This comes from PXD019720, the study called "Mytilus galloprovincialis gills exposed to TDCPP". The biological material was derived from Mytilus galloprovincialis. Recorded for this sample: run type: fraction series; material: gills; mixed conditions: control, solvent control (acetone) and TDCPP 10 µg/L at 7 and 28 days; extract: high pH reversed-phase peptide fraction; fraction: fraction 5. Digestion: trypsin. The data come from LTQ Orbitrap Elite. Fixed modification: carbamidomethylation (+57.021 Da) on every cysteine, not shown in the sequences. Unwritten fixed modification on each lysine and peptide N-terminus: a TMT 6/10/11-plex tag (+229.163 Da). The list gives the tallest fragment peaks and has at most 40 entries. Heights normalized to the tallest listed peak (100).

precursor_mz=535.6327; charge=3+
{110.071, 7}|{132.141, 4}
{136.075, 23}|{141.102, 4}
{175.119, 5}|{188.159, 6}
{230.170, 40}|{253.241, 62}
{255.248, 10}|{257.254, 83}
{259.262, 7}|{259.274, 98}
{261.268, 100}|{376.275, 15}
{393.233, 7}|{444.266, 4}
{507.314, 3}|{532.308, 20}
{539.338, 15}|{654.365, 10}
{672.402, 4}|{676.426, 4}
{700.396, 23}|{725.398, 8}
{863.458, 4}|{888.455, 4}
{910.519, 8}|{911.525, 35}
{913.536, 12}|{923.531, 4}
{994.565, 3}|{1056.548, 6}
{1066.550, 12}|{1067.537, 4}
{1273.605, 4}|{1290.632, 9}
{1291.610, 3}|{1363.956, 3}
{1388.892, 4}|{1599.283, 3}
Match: YRPAYADYK - 99%
PTMs: only the fixed ones | Theoretical neutral mass: 1603.8764 Da | Precursor error: -0.1 ppm | Share of listed intensity explained: 27% | Bond coverage: 6 of 8 | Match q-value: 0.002 | Species: Mytilus galloprovincialis | Measured neutral mass: 1603.876 Da | Residues the ladder does not order: P3-Y5
Peak annotations:
{110.071, 7} = unknown|{132.141, 4} = unknown
{136.075, 23} = imm Y|{141.102, 4} = unknown
{175.119, 5} = unknown|{188.159, 6} = unknown
{230.170, 40} = tag ion|{253.241, 62} = unknown
{255.248, 10} = unknown|{257.254, 83} = unknown
{259.262, 7} = unknown|{259.274, 98} = unknown
{261.268, 100} = unknown|{376.275, 15} = y(1)
{393.233, 7} = b(1)|{444.266, 4} = unknown
{507.314, 3} = unknown|{532.308, 20} = b(2)-NH3
{539.338, 15} = y(2)|{654.365, 10} = y(3)
{672.402, 4} = unknown|{676.426, 4} = unknown
{700.396, 23} = b(4)-NH3|{725.398, 8} = y(4)
{863.458, 4} = b(5)-NH3|{888.455, 4} = unknown
{910.519, 8} = unknown|{911.525, 35} = unknown
{913.536, 12} = unknown|{923.531, 4} = unknown
{994.565, 3} = unknown|{1056.548, 6} = y(7)
{1066.550, 12} = b(7)|{1067.537, 4} = unknown
{1273.605, 4} = unknown|{1290.632, 9} = unknown
{1291.610, 3} = unknown|{1363.956, 3} = unknown
{1388.892, 4} = unknown|{1599.283, 3} = unknown